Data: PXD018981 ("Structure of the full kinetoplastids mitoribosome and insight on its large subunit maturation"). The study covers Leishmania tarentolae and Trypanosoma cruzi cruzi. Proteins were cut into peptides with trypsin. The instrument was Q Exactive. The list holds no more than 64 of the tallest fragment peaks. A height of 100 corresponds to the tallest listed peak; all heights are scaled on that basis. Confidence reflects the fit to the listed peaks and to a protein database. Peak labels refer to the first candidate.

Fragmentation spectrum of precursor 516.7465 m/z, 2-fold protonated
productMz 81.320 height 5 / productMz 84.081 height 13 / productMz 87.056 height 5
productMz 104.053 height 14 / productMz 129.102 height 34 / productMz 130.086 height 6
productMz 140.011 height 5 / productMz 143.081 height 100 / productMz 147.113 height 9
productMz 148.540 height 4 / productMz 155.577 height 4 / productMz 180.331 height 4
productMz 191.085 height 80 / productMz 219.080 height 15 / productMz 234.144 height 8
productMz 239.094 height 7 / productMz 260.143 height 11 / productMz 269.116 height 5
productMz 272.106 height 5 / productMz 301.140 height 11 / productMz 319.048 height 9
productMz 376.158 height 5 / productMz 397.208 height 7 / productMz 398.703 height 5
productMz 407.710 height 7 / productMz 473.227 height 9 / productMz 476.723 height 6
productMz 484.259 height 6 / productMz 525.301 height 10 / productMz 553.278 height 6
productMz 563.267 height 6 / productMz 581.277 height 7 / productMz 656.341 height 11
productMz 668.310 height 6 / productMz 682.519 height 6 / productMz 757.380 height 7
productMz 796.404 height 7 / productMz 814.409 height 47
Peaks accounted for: 84.081 (K-NH3 immonium); 104.053 (M immonium); 129.102 (y1-H2O); 130.086 (y1-NH3); 147.113 (y1); 191.085 (a2); 219.080 (b2); 234.144 (y2); 260.143 (internal MK); 397.208 (y3); 398.703 (y7-H2O(2+)); 407.710 (y7(2+)); 473.227 (y8(2+)); 525.301 (y4); 656.341 (y5); 757.380 (y6); 796.404 (y7-H2O); 814.409 (y7)
Candidate peptides:
- SMGTMKYSK - 0.99
Modifications: none
Elemental formula: C43H73N11O14S2
Calculated monoisotopic mass: 1031.4780 Da
Share of listed intensity explained: 59%
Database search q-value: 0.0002